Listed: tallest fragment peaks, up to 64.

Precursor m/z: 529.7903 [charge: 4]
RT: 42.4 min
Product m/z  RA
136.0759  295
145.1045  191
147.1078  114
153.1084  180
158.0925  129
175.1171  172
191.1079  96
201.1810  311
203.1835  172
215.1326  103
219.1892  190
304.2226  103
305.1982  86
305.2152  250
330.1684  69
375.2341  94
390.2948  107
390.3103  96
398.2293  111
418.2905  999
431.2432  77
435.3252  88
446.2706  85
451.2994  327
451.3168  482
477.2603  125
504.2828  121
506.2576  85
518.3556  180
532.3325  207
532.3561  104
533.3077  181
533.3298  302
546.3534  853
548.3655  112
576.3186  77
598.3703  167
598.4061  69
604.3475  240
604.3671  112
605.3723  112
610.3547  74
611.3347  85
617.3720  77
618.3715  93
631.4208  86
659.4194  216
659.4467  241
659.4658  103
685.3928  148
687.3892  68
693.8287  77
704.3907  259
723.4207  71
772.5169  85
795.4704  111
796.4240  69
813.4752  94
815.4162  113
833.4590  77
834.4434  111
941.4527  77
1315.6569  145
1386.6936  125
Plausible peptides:
1) (+304.21)-LNVVAPWREWDITGR [very strong]
Calculated monoisotopic mass: 2115.1532 Da
Precursor mass error: -10.0 ppm
Bond coverage: 7 of 14
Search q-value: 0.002
Neutral mass: 2115.132 Da
Residues whose order the peaks leave open: P6-E9, W10-D11, I12-G14
Peaks accounted for: b1 at 418.2905; b2 at 532.3325; y1 at 175.1171; b9²⁺ at 685.3928; y10 at 1315.6569; y1-NH3 at 158.0925; y11 at 1386.6936; a1 at 390.2948; y4 at 446.2706

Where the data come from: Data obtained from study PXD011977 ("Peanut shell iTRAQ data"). The sample originates from Arachis hypogaea. Sample conditions: run type: fraction series; material: shell; extract: high-pH reversed-phase peptide fraction; itraq channels: mixed treatment conditions. Proteins were cut into peptides with trypsin. The instrument used was TripleTOF 5600.